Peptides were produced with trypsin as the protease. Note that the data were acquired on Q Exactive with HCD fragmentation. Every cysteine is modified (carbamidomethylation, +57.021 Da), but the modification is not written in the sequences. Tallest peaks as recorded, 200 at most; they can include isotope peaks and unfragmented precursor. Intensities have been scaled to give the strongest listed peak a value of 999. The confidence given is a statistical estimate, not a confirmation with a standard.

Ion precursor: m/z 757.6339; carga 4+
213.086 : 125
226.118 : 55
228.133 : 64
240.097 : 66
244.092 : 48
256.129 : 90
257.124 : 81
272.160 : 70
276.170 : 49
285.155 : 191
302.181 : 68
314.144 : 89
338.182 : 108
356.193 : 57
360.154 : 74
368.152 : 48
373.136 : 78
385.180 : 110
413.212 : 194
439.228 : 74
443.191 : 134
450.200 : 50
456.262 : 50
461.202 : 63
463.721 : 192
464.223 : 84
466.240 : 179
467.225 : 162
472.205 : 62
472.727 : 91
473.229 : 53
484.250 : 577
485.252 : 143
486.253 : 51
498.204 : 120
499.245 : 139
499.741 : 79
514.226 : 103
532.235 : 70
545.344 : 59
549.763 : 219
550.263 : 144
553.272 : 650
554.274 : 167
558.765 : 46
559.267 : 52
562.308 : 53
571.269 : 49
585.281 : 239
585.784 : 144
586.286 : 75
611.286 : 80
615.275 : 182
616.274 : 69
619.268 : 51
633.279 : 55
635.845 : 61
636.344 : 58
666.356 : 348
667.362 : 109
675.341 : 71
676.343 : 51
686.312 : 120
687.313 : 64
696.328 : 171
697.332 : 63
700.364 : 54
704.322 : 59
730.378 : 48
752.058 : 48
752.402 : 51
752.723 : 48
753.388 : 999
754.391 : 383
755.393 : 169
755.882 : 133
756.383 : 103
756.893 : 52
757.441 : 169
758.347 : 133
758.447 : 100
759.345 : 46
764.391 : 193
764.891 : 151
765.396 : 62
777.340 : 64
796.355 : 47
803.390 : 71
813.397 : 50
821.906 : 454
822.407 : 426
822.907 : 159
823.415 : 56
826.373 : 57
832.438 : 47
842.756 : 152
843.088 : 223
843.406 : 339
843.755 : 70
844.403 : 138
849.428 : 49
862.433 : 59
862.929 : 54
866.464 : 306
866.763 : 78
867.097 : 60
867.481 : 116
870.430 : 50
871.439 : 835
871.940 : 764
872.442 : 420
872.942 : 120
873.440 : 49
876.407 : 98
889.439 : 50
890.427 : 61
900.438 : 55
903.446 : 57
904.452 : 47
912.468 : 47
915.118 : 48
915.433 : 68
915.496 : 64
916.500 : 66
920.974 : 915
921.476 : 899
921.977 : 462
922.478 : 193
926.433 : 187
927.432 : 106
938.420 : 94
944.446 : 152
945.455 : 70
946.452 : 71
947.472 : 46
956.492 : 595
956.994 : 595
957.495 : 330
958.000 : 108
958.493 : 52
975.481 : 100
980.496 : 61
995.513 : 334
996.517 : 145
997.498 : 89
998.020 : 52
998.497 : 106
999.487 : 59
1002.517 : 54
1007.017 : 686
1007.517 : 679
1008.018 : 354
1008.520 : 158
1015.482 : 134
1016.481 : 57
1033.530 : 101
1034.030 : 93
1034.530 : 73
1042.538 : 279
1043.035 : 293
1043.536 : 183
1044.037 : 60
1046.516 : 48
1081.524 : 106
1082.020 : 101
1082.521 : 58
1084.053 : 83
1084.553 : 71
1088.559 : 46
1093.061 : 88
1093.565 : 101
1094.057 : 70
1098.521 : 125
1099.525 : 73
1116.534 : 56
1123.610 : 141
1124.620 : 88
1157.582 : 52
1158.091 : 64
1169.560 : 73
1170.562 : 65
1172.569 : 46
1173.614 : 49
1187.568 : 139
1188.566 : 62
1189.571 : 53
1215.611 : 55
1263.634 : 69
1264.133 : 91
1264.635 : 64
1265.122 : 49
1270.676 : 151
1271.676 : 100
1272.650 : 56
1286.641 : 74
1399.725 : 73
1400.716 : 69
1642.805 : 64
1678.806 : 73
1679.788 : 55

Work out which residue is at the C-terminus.
R (arginine).

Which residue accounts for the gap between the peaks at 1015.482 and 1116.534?
The step is 101.052; threonine (T) has residue mass 101.048 and matches it.

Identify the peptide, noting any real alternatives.
VGQQAPDFTATAVVDQEFKEISLSQYR
Probability correct: 0.99

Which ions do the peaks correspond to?
int. PD: 213.09
int. DQ: 244.09
int. QQ: 257.12
int. TAV: 272.16
int. FK: 276.17
b3+: 285.16
int. GQQ: 314.14
y2+: 338.18
int. PDF: 360.15
int. DQE: 373.14
int. GQQA: 385.18
b4+: 413.21
int. PDFT: 461.20
y3+: 466.24
b5-NH3+: 467.23
int. VDQE: 472.21
b5+: 484.25
b5+ iso1: 485.25
b5+ iso2: 486.25
y4+: 553.27
y4+ iso1: 554.27
y9++: 562.31
y10++: 635.85
y10++ iso1: 636.34
y5+: 666.36
y5+ iso1: 667.36
b7+: 696.33
b7+ iso1: 697.33
y11++: 700.36
y6+: 753.39
y6+ iso1: 754.39
y6+ iso2: 755.39
y12-NH3++: 755.88
y12-NH3++ iso1: 756.38
y12++: 764.39
y12++ iso1: 764.89
y12++ iso2: 765.40
y13-NH3++: 813.40
y13++: 821.91
y13++ iso1: 822.41
y13++ iso2: 822.91
y13++ iso3: 823.42
b8-NH3+: 826.37
b8+: 843.41
b8+ iso1: 844.40
y14-H2O++: 862.43
y14-H2O++ iso1: 862.93
y7+: 866.46
y14++: 871.44
y14++ iso1: 871.94
y14++ iso2: 872.44
y14++ iso3: 872.94
y15-NH3++: 912.47
y24+++: 915.12
y15++: 920.97
y15++ iso1: 921.48
y15++ iso2: 921.98
y15++ iso3: 922.48
b9-H2O+: 926.43
b9-H2O+ iso1: 927.43
b9+: 944.45
b9+ iso1: 945.46
b9+ iso2: 946.45
y16++: 956.49
y16++ iso1: 956.99
y16++ iso2: 957.50
y16++ iso3: 958.00
y8+: 995.51
y8+ iso1: 996.52
y17-H2O++: 998.02
y17-NH3++: 998.50
y17++: 1007.02
y17++ iso1: 1007.52
y17++ iso2: 1008.02
y17++ iso3: 1008.52
b10+: 1015.48
b10+ iso1: 1016.48
y18-H2O++: 1033.53
y18-H2O++ iso1: 1034.03
y18-H2O++ iso2: 1034.53
y18++: 1042.54
y18++ iso1: 1043.04
y18++ iso2: 1043.54
y18++ iso3: 1044.04
b20++: 1081.52
b20++ iso1: 1082.02
b20++ iso2: 1082.52
y19-H2O++: 1084.05
y19-H2O++ iso1: 1084.55
y19++: 1093.06
y19++ iso1: 1093.57
y19++ iso2: 1094.06
b11-H2O+: 1098.52
b11-H2O+ iso1: 1099.53
b11+: 1116.53
y9+: 1123.61
y9+ iso1: 1124.62
y20-H2O++: 1157.58
y20-H2O++ iso1: 1158.09
b12-H2O+: 1169.56
b12-H2O+ iso1: 1170.56
b22-H2O++: 1172.57
b12+: 1187.57
b12+ iso1: 1188.57
b12+ iso2: 1189.57
y22-H2O++: 1263.63
y22-H2O++ iso1: 1264.13
y22-H2O++ iso2: 1264.64
y10+: 1270.68
y10+ iso1: 1271.68
b13+: 1286.64
y11+: 1399.73
y13+: 1642.81